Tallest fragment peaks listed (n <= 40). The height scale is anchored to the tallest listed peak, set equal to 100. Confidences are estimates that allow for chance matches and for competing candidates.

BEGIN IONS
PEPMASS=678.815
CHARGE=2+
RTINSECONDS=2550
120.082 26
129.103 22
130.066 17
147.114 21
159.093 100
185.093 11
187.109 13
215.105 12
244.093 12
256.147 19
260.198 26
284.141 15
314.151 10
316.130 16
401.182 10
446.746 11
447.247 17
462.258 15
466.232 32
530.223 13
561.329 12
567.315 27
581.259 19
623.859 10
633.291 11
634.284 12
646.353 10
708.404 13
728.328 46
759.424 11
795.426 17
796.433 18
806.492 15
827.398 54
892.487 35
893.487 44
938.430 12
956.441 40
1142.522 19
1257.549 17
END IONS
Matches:
1) VDWEVFDFGDK, probability 99%
Formula: C64H85N13O20
Intensity explained: 55%
Source protein: Heterodisulfide reductase subunit A (C3Y92_17695, A0A4P6HU23)
Residues: 74-84
Order not fixed by the main ion series: F8-D10
Annotated peaks:
m/z 147.11: y1
m/z 466.23: y4
m/z 581.26: y5
m/z 728.33: y6
m/z 827.40: y7
m/z 956.44: y8
m/z 1142.52: y9
m/z 1257.55: y10
m/z 215.11: b2
m/z 401.18: b3
m/z 530.22: b4
m/z 129.10: y1-H2O
m/z 938.43: y8-H2O
m/z 187.11: a2
m/z 316.13: int. WE
m/z 120.08: F immonium
m/z 159.09: W immonium
Further peaks fit a co-eluting peptide: AKHQTPLLDQLETGPWPSFVSDIK [z=4] - y2 260.20, y4 462.26, y5 561.33, y7 795.43, y8 892.49

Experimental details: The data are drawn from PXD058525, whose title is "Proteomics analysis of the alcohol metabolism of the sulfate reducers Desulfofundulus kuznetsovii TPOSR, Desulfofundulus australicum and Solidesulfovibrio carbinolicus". Sample details: material: cells; genotype: wild type; treatment: electron donor: methanol; dose: 20 mM; medium: sulfate basal medium with cobalt and vitamin B12; time: mid-exponential phase. Proteins were subjected to digestion with trypsin. Measured on Orbitrap Exploris 480 (HCD).